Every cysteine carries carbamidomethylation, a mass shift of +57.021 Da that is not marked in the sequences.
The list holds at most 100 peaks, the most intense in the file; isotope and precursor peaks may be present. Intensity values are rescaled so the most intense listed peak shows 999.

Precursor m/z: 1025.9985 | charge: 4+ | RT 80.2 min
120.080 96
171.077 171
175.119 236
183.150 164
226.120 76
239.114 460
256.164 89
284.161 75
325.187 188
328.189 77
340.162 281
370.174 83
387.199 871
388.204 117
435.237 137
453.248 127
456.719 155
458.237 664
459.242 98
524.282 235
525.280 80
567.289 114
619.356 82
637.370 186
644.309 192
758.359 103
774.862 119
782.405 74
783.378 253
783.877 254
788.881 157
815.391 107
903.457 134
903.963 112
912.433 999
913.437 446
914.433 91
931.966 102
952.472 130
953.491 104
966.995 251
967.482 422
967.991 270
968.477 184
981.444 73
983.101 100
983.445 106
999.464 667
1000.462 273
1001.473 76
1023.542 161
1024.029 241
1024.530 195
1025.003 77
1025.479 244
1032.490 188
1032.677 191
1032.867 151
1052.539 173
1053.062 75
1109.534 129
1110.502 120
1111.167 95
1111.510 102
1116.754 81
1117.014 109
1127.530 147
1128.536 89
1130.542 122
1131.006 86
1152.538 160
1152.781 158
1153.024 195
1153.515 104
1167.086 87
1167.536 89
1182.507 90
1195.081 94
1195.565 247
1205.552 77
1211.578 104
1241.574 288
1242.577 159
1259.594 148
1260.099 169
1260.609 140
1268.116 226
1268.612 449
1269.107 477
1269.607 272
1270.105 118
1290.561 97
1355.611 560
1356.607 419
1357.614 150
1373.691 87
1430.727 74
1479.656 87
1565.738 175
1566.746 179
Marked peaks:
ion	m/z
y1 +R	175.119
y3 +PD	387.199
y4 +A	458.237
y5 +W	644.309
y6 +N	758.359
y7 +G	815.391
y8 +P	912.433
y8^2	456.719
y9 +S	999.464
y10 +Q	1127.530
y11 +N	1241.574
y12 +N	1355.611
y14 +PI	1565.738
y14^2	783.378
b2 +TH	239.114
b3 +T	340.162
b4 +I	453.248
b5 +A	524.282
b6 +I	637.370
b16^2	903.457
b17^2 +G	931.966
b18^2 +A	967.482
b19^2 +L	1024.029
b20^2 +G	1052.539
b23^2 +CSA	1211.578
b24^2 +N	1268.612
b26^2 +PI	1373.691
y3-NH3	370.174
y9-H2O	981.444
y10-H2O	1109.534
y10-NH3	1110.502
y14-NH3^2	774.862
b4-H2O	435.237
b6-H2O	619.356
b22-NH3^2	1167.536
b24-H2O^2	1259.594
internal-NPI	325.187
internal-PINNQ	567.289
Imm-F	120.080
y3 isotope	388.204
y4 isotope	459.242
y14^2 isotope	783.877
b16^2 isotope	903.963
y8 isotope	913.437
y8 2nd isotope	914.433
b18^2 isotope	967.991
y9 isotope	1000.462
y9 2nd isotope	1001.473
b19^2 isotope	1024.530
y10-NH3 isotope	1111.510
y10 isotope	1128.536
y11 isotope	1242.577
b24-H2O^2 isotope	1260.099
b24-H2O^2 2nd isotope	1260.609
b24^2 isotope	1269.107
b24^2 2nd isotope	1269.607
b24^2 3rd isotope	1270.105
y12 isotope	1356.607
y12 2nd isotope	1357.614
y14 isotope	1566.746
Possible identities:
1) THTIAINNAN(deam)TFQHQLGALGCSANPINNQSPGNWAPDR: uncertain
2) THTIAINN(deam)ANTFQHQLGALGCSANPINNQSPGNWAPDR: outside chance
3) THTIAIN(deam)NANTFQHQLGALGCSANPINNQSPGNWAPDR: outside chance
Measured neutral mass: 4099.965 Da

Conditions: Protease: trypsin. MS used: LTQ Orbitrap Velos.